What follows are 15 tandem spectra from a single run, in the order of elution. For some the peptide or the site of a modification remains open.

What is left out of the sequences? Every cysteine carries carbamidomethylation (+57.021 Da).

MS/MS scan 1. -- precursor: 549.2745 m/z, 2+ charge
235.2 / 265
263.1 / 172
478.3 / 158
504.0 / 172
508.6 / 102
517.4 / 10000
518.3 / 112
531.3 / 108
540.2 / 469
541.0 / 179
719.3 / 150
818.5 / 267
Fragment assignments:
235.2 → a2
478.3 → y3
540.2 → precursor-H2O++
818.5 → y6-NH3
Candidate peptides:
#1 YVVEEM[Oxidation]RR: fairly confident, 90%
Matched intensity: 10%

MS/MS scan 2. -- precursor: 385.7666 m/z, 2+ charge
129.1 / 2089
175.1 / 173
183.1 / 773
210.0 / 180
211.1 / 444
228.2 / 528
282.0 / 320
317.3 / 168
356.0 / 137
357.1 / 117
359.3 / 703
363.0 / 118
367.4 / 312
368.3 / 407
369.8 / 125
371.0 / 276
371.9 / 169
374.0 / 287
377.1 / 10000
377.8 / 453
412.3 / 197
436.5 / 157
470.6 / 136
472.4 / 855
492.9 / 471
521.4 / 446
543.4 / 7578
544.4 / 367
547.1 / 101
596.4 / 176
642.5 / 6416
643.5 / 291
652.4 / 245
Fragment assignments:
175.1 → y1
211.1 → b2-NH3
228.2 → b2
359.3 → y3
377.1 → precursor-H2O++
412.3 → b4
472.4 → y4
543.4 → y5
544.4 → y5 iso1
596.4 → b6
642.5 → y6
643.5 → y6 iso1
Candidate peptides:
#1 KVAIALR: confident, 99%
Matched intensity: 79%

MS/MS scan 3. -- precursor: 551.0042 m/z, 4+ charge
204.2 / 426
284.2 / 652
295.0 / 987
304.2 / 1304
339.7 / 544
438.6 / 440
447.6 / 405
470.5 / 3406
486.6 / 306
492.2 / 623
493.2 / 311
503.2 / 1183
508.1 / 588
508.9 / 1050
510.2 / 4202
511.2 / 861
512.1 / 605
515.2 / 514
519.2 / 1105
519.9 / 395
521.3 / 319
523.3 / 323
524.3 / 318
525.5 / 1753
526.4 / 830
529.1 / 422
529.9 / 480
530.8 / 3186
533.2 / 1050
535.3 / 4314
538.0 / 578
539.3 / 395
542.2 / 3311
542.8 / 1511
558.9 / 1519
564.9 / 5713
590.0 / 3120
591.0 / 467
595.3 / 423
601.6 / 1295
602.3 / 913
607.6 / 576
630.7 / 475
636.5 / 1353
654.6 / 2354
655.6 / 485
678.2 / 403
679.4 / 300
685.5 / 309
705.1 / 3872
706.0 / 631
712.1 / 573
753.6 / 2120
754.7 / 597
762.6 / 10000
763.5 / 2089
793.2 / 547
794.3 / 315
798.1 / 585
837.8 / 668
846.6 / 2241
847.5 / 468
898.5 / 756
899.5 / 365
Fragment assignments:
295.0 → b2
304.2 → b5++
470.5 → y11+++
492.2 → b4-H2O
503.2 → b9-H2O++ or y12-NH3+++
508.9 → y12+++
510.2 → b4
511.2 → b4 iso1
525.5 → y8++
564.9 → y14+++
590.0 → y9++
636.5 → y16+++
654.6 → y10++
678.2 → b6
705.1 → y11++
753.6 → y12-H2O++
762.6 → y12++
793.2 → b7
794.3 → b7 iso1
798.1 → y13++
846.6 → y14++
Candidate peptides:
#1 M[Oxidation]M[Oxidation]SQPADTEEGRIEQYKR: confident, 99%
Matched intensity: 57%

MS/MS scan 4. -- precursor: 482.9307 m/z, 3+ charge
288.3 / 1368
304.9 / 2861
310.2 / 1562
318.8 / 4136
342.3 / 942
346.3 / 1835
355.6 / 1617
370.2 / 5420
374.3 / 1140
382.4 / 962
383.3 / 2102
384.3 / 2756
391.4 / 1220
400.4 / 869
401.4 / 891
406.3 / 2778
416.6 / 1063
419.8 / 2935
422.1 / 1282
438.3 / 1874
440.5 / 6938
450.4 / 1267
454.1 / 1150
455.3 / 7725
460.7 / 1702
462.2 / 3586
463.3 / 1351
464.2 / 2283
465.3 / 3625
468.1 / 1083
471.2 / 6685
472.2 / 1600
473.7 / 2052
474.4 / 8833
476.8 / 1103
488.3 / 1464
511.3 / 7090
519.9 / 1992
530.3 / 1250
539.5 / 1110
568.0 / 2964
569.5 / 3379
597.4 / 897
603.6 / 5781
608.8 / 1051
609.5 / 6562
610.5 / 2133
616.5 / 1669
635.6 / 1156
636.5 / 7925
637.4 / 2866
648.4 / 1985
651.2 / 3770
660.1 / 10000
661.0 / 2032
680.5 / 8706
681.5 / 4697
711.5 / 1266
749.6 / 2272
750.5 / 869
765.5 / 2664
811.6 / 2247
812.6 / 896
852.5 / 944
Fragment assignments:
310.2 → y2
318.8 → b6++
370.2 → b4
384.3 → b7++
391.4 → y3-H2O
406.3 → y7++
419.8 → b8++
440.5 → y11+++
519.9 → b10++
539.5 → y9++
569.5 → b11++
603.6 → y10++
609.5 → y5
610.5 → y5 iso1
636.5 → b6
637.4 → b6 iso1
651.2 → b12++
660.1 → y11++
680.5 → y6
681.5 → y6 iso1
811.6 → y7
812.6 → y7 iso1
Candidate peptides:
#1 GAIKEHMASLVYK: confident, 99%
Matched intensity: 49%

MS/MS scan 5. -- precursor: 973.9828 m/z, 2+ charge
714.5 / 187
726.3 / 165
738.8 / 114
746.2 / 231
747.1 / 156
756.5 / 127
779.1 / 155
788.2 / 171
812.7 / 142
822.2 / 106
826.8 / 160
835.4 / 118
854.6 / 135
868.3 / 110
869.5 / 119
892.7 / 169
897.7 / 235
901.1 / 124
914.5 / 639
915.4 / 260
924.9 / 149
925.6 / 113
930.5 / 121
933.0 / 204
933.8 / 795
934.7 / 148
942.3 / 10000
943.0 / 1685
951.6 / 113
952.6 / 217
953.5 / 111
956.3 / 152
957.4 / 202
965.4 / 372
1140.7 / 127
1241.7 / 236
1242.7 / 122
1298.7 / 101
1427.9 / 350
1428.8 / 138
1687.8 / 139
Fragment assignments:
746.2 → y13++
952.6 → b8-NH3
953.5 → b8-NH3 iso1
1241.7 → b11
1242.7 → b11 iso1
1427.9 → b13
1428.8 → b13 iso1
Candidate peptides:
#1 VNNEIRQDGNTGEM[Oxidation]ILK: fairly confident, 90%
Matched intensity: 7%

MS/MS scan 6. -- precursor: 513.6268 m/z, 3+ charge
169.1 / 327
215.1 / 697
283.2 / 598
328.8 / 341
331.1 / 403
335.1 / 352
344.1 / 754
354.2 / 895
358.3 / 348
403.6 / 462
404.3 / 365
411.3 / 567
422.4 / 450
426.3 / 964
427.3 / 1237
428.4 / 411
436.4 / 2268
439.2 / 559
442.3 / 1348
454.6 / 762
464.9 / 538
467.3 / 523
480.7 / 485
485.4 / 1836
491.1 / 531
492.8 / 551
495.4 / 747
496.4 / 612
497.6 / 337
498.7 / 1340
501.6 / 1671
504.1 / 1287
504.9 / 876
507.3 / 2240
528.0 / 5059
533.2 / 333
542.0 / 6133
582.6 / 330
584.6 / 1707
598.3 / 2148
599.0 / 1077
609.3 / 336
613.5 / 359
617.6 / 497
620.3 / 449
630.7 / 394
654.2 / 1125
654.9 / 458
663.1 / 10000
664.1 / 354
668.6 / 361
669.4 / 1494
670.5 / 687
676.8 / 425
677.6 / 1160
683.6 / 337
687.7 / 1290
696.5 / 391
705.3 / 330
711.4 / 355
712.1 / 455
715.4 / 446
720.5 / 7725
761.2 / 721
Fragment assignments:
215.1 → b2
331.1 → y2
344.1 → b3
439.2 → b4-H2O
442.3 → b8++ or y11+++
485.4 → y8++
542.0 → y9++
598.3 → y10++
663.1 → y11++
720.5 → y12++
Candidate peptides:
#1 VDEILNAKPIDRR: confident, 99%
Matched intensity: 42%

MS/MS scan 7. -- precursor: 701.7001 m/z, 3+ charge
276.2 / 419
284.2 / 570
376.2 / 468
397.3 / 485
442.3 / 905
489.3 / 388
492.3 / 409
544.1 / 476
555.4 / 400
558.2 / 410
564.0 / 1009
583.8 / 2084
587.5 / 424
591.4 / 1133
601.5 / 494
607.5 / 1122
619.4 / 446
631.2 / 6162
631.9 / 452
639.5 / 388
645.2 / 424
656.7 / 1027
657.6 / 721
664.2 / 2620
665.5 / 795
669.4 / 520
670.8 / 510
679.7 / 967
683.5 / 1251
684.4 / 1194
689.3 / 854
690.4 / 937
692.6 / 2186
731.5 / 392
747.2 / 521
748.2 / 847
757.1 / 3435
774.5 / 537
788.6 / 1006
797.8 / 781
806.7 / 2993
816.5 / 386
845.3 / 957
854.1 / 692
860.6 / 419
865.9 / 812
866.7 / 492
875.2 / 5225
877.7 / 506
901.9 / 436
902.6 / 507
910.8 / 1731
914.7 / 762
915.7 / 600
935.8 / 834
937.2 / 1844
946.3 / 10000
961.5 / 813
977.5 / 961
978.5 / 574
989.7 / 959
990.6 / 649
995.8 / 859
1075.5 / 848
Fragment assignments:
284.2 → b3
397.3 → y3
489.3 → b10++
564.0 → y9++
583.8 → y15+++
591.4 → b6
607.5 → y16+++
631.2 → y17+++
656.7 → y11++ or b13-H2O++
664.2 → y18+++
690.4 → b7
757.1 → y13++
774.5 → y6
788.6 → b15-H2O++
806.7 → y14++
854.1 → b16++
865.9 → y15-H2O++
875.2 → y15++
910.8 → y16++
935.8 → b17++
946.3 → y17++
977.5 → b10
978.5 → b10 iso1
989.7 → y8
990.6 → y8 iso1
995.8 → y18++
Candidate peptides:
#1 IVAAHVVTGEHSQYTLYSK: confident, 99%
Matched intensity: 65%

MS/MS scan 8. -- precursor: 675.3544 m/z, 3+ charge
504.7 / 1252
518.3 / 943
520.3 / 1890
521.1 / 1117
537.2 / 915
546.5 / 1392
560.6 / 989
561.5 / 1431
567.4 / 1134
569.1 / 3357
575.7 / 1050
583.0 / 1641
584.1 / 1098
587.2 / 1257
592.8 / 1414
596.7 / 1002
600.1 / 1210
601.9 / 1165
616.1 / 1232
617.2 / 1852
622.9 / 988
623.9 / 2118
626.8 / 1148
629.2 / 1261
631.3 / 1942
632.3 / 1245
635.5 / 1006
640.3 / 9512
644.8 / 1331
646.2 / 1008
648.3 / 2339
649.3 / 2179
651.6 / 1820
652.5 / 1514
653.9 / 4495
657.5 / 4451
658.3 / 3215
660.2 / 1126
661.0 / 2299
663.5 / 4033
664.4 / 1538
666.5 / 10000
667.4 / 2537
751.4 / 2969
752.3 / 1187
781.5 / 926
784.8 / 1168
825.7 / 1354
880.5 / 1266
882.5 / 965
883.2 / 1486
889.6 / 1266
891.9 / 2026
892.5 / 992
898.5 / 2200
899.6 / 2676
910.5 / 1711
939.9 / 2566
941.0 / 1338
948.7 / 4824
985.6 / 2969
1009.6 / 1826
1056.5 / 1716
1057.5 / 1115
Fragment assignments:
751.4 → y6
752.3 → y6 iso1
882.5 → b16++
898.5 → y7
948.7 → y17++
985.6 → y8
1056.5 → y9
1057.5 → y9 iso1
Candidate peptides:
#1 KIGKDQIANASFTEM[Oxidation]LNK: confident, 99%
Matched intensity: 14%

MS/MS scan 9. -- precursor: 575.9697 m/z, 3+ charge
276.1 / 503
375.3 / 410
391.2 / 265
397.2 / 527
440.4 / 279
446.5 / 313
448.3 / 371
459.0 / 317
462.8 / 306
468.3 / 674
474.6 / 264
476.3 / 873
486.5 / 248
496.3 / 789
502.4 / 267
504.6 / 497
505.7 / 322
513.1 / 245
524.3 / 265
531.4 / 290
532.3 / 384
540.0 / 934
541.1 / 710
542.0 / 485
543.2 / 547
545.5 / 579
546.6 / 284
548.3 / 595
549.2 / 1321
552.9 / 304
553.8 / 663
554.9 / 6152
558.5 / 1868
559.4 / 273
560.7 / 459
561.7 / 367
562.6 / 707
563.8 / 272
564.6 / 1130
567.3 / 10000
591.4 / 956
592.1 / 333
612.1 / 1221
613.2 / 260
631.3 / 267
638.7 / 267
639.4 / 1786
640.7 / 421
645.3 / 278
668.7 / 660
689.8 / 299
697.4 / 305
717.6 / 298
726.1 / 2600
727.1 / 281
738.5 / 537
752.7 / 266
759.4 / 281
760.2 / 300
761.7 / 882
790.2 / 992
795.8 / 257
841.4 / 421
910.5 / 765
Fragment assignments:
276.1 → b3
391.2 → b4
476.3 → a5
612.1 → y10++
631.3 → y5
726.1 → y12++
759.4 → y6
761.7 → y13++
790.2 → y14++
Candidate peptides:
#1 M[Oxidation]GADIVLNHKEDLVR: confident, 99%
Matched intensity: 15%

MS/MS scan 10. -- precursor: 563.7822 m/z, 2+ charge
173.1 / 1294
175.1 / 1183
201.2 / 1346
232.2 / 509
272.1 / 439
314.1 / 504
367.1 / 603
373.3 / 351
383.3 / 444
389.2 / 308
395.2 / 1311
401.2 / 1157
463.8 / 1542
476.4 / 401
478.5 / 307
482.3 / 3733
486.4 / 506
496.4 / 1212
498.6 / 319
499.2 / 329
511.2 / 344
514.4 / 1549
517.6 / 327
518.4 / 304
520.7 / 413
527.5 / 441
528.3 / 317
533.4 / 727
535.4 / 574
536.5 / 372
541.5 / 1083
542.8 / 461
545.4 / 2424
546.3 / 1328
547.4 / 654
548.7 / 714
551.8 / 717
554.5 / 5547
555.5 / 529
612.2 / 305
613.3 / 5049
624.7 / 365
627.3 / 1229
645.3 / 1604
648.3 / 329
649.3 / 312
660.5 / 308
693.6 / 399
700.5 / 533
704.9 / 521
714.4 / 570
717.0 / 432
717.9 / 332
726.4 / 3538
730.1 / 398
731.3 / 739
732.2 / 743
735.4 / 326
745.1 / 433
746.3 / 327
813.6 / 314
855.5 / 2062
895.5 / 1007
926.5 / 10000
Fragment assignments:
173.1 → a2
175.1 → y1
201.2 → b2
232.2 → y2
272.1 → b3
373.3 → a4
383.3 → b4-H2O
395.2 → y3
401.2 → b4
463.8 → y8++
482.3 → y4
486.4 → a5
496.4 → b5-H2O
514.4 → b5
554.5 → precursor-H2O++
613.3 → y5
627.3 → b6-H2O
645.3 → b6
714.4 → b7-H2O
726.4 → y6
855.5 → y7
895.5 → b8
926.5 → y8
Candidate peptides:
#1 TVAELMSYGR: confident, 99%
Matched intensity: 69%

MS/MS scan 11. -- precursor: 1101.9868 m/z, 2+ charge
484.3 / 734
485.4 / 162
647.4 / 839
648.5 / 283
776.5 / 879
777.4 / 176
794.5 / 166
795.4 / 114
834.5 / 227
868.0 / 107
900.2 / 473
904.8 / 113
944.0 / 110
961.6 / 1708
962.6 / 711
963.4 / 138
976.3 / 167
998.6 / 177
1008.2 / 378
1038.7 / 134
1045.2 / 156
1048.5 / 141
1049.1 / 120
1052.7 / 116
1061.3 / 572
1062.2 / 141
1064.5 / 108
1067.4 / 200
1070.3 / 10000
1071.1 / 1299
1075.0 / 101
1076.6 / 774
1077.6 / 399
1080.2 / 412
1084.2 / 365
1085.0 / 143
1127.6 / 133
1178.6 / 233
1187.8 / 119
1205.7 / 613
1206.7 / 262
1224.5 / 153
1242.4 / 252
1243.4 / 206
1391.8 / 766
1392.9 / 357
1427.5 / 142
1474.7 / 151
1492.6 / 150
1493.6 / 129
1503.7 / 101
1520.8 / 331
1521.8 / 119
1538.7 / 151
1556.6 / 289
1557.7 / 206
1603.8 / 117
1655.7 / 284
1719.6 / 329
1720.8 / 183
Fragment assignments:
484.3 → y4
485.4 → y4 iso1
647.4 → y5
648.5 → y5 iso1
776.5 → y6
777.4 → y6 iso1
834.5 → y13++
961.6 → y8
962.6 → y8 iso1
1008.2 → y16++
1076.6 → y9
1077.6 → y9 iso1
1205.7 → y10
1206.7 → y10 iso1
1242.4 → b10
1243.4 → b10 iso1
1391.8 → y11
1392.9 → y11 iso1
1520.8 → y12
1521.8 → y12 iso1
1556.6 → b13
1557.7 → b13 iso1
1719.6 → b14
1720.8 → b14 iso1
Candidate peptides:
#1 TSSEMM[Oxidation]EWEDGKEYPVIR: leaning, 80%
#2 TSSEM[Oxidation]MEWEDGKEYPVIR: doubtful, 20%
These differ only in where the modification sits.

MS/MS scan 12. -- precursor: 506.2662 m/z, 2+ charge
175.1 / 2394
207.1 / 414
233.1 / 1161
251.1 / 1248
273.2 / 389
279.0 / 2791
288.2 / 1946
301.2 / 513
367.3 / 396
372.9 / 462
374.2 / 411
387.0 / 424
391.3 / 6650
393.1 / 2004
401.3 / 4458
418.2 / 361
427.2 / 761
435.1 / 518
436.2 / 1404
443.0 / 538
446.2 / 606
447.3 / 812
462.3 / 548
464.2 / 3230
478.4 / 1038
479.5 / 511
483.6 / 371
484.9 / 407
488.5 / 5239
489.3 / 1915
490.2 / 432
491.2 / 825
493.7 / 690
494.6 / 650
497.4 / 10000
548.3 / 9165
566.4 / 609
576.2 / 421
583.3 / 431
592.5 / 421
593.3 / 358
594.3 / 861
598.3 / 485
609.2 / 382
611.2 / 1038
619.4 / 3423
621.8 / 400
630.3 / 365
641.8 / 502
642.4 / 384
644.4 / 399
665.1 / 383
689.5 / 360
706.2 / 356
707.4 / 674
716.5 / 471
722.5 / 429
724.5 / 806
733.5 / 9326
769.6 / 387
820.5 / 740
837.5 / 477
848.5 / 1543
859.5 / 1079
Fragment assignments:
175.1 → y1
251.1 → a2
279.0 → b2
288.2 → y2
393.1 → b3
401.3 → y3
436.2 → a4
446.2 → b4-H2O
464.2 → b4
497.4 → precursor-H2O++
548.3 → y4
593.3 → b5-H2O
594.3 → b5-NH3
611.2 → b5
619.4 → y5
716.5 → y6-NH3
733.5 → y6
820.5 → b7-NH3
837.5 → b7
848.5 → y7
Candidate peptides:
#1 YDNAFLLR: confident, 99%
Matched intensity: 62%

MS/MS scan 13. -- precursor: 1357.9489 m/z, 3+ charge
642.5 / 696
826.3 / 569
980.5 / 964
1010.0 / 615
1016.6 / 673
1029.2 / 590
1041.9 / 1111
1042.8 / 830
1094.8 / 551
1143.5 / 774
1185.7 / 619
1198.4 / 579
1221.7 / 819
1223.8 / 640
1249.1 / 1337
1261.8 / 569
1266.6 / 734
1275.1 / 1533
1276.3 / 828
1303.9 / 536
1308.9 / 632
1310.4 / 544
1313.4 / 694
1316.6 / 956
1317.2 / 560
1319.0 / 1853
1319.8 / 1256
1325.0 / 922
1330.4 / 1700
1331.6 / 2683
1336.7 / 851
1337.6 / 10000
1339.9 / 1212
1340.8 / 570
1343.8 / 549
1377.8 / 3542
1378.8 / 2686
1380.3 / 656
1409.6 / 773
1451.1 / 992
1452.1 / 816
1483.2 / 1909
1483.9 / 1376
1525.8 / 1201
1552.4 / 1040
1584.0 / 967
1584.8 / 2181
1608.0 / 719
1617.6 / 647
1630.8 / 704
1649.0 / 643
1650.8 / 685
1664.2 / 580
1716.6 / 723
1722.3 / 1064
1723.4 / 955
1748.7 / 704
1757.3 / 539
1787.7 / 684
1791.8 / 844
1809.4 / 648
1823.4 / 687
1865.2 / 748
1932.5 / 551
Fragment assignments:
1041.9 → y18++
1221.7 → b10
1223.8 → y11
1319.0 → y23++
1331.6 → b11-H2O
1377.8 → y13
1378.8 → y13 iso1
1483.2 → y26++
1584.0 → y28++
1630.8 → b14-NH3
1748.7 → b15
Candidate peptides:
#1 TYYSDFESDIKSPNTEIYQHEM[Oxidation]PGGQYSNLSQQAK: tentative, 60%

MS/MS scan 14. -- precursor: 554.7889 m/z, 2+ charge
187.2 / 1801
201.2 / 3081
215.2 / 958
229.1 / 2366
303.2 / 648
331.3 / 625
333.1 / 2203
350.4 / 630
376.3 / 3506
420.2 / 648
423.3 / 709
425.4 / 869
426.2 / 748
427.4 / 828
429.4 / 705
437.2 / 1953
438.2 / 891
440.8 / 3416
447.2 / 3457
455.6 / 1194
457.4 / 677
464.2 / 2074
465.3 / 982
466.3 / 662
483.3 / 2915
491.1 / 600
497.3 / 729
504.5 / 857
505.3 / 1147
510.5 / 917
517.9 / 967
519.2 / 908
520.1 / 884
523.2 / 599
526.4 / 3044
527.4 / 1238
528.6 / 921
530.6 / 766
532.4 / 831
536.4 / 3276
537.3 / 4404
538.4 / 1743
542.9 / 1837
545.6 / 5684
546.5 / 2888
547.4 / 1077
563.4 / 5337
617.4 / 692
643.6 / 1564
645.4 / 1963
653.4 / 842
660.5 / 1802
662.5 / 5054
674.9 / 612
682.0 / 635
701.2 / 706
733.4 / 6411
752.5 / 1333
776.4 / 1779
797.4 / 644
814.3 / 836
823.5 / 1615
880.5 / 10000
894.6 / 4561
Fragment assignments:
201.2 → a2
229.1 → b2
333.1 → y3
376.3 → b3
429.4 → b4-H2O
440.8 → y8++
447.2 → b4
464.2 → y4
497.3 → y9++
545.6 → precursor-H2O++
563.4 → y5
617.4 → a6
645.4 → b6
662.5 → y6
733.4 → y7
776.4 → b7
880.5 → y8
Candidate peptides:
#1 DLFAVVMDAK: confident, 99%
Matched intensity: 49%

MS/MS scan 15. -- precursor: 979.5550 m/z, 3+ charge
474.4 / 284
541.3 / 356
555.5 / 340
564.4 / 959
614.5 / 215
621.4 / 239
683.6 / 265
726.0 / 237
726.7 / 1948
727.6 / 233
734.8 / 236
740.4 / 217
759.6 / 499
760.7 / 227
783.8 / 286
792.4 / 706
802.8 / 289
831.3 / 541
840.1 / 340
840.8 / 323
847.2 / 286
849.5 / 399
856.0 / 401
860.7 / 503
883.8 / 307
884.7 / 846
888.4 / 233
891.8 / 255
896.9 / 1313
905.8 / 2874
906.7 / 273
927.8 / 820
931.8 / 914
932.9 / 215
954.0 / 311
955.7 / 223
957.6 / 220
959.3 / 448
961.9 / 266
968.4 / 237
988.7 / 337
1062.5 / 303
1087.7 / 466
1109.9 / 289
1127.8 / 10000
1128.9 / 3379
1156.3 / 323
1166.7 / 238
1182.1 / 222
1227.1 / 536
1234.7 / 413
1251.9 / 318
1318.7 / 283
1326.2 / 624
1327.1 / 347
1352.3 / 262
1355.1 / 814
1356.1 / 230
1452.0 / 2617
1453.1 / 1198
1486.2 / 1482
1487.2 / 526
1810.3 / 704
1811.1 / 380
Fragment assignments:
474.4 → y6
564.4 → b11++ or y13++
614.5 → b6
683.6 → b7-H2O
726.7 → y17++
759.6 → y9
760.7 → y9 iso1
840.1 → b17-H2O++
860.7 → y10
896.9 → b18-H2O++ or y20-H2O++
905.8 → y20++ or b18++
927.8 → b9
931.8 → y11
932.9 → y11 iso1
1062.5 → y23++
1127.8 → y13
1128.9 → y13 iso1
1227.1 → b12
1251.9 → b26-H2O++
1355.1 → b13 or y16
1452.0 → y17
1453.1 → y17 iso1
1486.2 → b14
1487.2 → b14 iso1
Candidate peptides:
#1 SLKGIDSLLSIVQMPGGIPVATTAIGAAGAK: tentative, 50%
#2 SLKGLDSLLSIVQMPGGIPVATTAIGAAGAK: tentative, 50%
The sequence fits with Ile and with Leu.

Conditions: Material from Staphylococcus aureus subsp. aureus str. Newman was analysed. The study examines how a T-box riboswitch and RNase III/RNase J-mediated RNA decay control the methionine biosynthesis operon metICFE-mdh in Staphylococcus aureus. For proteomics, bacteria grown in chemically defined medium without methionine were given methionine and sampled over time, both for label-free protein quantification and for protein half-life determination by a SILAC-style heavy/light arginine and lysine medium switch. Sample conditions: strain: Newman; material: cells; medium: chemically defined medium without methionine; treatment: methionine addition after methionine deprivation; dose: 10 mM methionine; time: 60 min after methionine addition; method: Orbitrap Elite, label-free. Proteolysis was carried out with trypsin. Fragmentation was carried out by CID. Fragment masses are of low resolution, good to about 0.5 m/z.